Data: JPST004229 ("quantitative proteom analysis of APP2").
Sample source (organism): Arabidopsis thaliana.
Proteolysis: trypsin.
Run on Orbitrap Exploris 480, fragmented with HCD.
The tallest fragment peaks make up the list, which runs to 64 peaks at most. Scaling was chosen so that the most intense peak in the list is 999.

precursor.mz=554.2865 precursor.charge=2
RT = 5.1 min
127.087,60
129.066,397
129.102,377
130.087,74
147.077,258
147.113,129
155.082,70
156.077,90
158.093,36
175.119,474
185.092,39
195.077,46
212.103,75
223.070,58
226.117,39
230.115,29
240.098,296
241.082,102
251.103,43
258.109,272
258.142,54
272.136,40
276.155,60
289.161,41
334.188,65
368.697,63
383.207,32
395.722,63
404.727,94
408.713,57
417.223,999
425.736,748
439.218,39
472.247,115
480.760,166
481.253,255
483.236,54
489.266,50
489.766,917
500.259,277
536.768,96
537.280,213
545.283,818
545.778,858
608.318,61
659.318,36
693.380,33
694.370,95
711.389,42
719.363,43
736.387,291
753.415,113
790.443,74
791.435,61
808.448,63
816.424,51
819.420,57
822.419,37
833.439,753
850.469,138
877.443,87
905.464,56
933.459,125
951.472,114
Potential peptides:
1) EQPPRPNNR 0.99
Chemical formula: C45H74N18O15
Calculated monoisotopic mass: 1106.5581 Da
Matched intensity: 70%
Bonds covered: 6 of 8
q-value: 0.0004
Order taken from the database: P4-R5, P6-N7
Fragment annotation: 158.09 y1-NH3, 175.12 y1, 212.10 internal PN, 226.12 internal QP, 230.12 a2, 240.10 b2-H2O, 241.08 b2-NH3, 258.11 b2, 272.14 y2-NH3, 289.16 y2, 368.70 y6-NH3++, 417.22 y7-NH3++, 425.74 y7++, 481.25 y8-NH3++, 483.24 y4-NH3, 489.77 y8++, 500.26 y4, 545.28 precursor-H2O++, 545.78 precursor-NH3++, 608.32 b5, 736.39 y6-NH3, 753.42 y6, 819.42 b7, 833.44 y7-NH3, 850.47 y7, 905.46 a8, 933.46 b8